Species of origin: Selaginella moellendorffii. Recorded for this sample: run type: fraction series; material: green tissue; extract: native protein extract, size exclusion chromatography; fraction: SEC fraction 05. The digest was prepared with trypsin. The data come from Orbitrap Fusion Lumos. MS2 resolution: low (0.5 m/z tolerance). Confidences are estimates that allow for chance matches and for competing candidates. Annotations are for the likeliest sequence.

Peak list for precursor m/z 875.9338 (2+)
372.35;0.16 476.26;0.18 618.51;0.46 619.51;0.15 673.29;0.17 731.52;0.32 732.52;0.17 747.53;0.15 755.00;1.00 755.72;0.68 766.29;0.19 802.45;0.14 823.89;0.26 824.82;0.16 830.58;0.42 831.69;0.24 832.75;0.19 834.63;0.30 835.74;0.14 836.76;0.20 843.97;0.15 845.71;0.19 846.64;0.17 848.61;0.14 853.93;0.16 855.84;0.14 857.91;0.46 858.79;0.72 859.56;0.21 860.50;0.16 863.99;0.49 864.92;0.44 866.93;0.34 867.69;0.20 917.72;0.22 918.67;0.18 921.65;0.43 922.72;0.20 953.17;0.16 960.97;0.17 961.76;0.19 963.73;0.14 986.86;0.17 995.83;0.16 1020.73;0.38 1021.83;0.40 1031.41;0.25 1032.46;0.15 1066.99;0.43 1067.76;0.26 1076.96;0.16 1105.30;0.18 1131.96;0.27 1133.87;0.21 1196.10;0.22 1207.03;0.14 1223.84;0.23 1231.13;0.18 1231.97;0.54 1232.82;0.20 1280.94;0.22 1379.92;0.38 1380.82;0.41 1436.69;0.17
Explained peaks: y4+ at 372.35 | y6+ +FV at 618.51 | y7+ +E at 747.53 | y8+ +S at 834.63 | y9+ +S at 921.65 | y10+ +V at 1020.73 | y11+ +I at 1133.87 | b6+ at 731.52 | b7+ +V at 830.58 | b8+ +S at 917.72 | b12+ at 1379.92 | b13+ +G at 1436.69 | precursor-H2O++ at 866.93 | y6+ isotope at 619.51 | b6+ isotope at 732.52 | b7+ isotope at 831.69 | y8+ isotope at 835.74 | y9+ isotope at 922.72 | b12+ isotope at 1380.82
Proposed sequence: (ac)-M(ox)EEVAIVSSEFVGPAK
Assignment confidence: 99%
Modified residues: acetylation on the N-terminus and oxidation on M1
Calculated monoisotopic mass: 1749.8495 Da
Precursor mass error: +2.0 ppm
Cleavages seen: 8 of 15
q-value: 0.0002
From protein: BAHD family acyltransferase, clade I (BAHDa1-2, D8R5V7)
Residues: 1-16
Protein's organism: Selaginella moellendorffii